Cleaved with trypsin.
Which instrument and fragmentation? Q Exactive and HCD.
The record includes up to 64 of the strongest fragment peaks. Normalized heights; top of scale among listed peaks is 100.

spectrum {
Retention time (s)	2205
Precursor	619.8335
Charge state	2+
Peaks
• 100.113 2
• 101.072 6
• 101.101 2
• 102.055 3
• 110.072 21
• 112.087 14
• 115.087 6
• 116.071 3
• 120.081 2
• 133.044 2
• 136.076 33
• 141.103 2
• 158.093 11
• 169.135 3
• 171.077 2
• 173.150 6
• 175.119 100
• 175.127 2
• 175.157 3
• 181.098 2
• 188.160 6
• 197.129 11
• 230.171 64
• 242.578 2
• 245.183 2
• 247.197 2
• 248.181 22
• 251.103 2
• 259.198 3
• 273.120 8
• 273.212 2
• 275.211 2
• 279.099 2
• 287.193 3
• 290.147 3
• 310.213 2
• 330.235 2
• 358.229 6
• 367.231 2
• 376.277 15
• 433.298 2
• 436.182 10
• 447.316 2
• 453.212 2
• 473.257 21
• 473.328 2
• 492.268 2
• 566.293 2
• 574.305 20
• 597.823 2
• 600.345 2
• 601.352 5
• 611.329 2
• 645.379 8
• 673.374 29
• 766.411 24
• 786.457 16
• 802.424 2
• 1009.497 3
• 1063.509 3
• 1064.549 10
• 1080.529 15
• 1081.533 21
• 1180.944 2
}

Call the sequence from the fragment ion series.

Given a precursor m/z of 619.8335 and a charge of 2+, the neutral mass equals 1237.652 Da.

y ions read from the C-terminal end; the starting point is water plus a proton (19.018):
y1 175.119: +156.101 = R
y2 290.147: +115.028 = D
y3 453.212: +163.065 = Y
y4 566.293: +113.081 = L/I
y6 766.411: +200.118 = a gap (could be L/I + S, or T + V, in either order)
Beyond the last y ion, up to the whole peptide (MH+): 472.25 = a gap (could be D + Q, or E + N, or G + W, after taking off the terminal +229.16, in either order)

We read the b series from the N-terminus, starting from a proton (1.007):
b1 287.193: +286.186 = G with the terminal +229.16
b2 358.229: +71.036 = A
b3 473.257: +115.028 = D
b4 574.305: +101.048 = T
b5 673.374: +99.069 = V
b6 786.457: +113.083 = L/I
b8 1064.549: +278.092 = a gap (could be D + Y, or F + M, or M + M(+15.99), in either order)
What is left from the last b ion to MH+ less water: 156.10 = R

Calculated mass 1237.651 Da; matched peptide [TMT6plex]-GADTVIYDR. The mass differences alone cannot distinguish L from I.

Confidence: almost certain, 99%
What each peak is: y1 +R = 175.119 | y2 +D = 290.147 | y3 +Y = 453.212 | y4 +I = 566.293 | y6 +TV = 766.411 | b1 +[TMT6plex]-G = 287.193 | b2 +A = 358.229 | b3 +D = 473.257 | b4 +T = 574.305 | b5 +V = 673.374 | b6 +I = 786.457 | b8 +YD = 1064.549 | y1-NH3 = 158.093 | y2-NH3 = 273.120 | y3-NH3 = 436.182 | a1 = 259.198 | a2 = 330.235 | a5 = 645.379 | YD-CO internal = 251.103 | YD internal = 279.099 | R-NH3 immonium = 112.087 | Y immonium = 136.076 | tag ion = 230.171